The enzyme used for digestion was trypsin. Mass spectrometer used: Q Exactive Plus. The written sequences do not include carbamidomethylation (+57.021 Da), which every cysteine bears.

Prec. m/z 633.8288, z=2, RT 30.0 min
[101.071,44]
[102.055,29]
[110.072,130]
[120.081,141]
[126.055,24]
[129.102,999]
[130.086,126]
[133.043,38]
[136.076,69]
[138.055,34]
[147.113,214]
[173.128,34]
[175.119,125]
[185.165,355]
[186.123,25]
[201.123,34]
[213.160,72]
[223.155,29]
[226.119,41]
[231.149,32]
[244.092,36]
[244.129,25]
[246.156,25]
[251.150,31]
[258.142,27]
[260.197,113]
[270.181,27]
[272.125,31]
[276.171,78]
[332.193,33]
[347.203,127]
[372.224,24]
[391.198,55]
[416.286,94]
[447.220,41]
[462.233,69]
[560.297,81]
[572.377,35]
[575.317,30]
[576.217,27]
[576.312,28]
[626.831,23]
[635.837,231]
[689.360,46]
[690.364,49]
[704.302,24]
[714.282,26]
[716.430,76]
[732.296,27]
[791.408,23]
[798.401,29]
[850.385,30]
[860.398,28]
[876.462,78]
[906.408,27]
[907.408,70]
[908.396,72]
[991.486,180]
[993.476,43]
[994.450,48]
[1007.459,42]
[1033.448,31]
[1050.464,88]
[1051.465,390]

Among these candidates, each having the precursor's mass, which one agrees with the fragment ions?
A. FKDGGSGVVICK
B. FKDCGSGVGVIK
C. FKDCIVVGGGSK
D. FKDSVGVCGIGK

It's B: FKDCGSGVGVIK.

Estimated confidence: 99%
Assignments:
* 129.102 = y1-H2O
* 147.113 = y1
* 991.486 = y10
* 120.081 = Imm-F
* 130.086 = y1-NH3
* 260.197 = y2
* 416.286 = y4
* 560.297 = y11++
* 876.462 = y9
* 276.171 = b2
* 716.430 = y8
* 908.396 = b9
* 391.198 = b3
* 1007.459 = b10
* 226.119 = internal-SGV-H2O
* 133.043 = Imm-C(cam)
* 572.377 = y6
* 270.181 = internal-GVI
* 244.129 = internal-SGV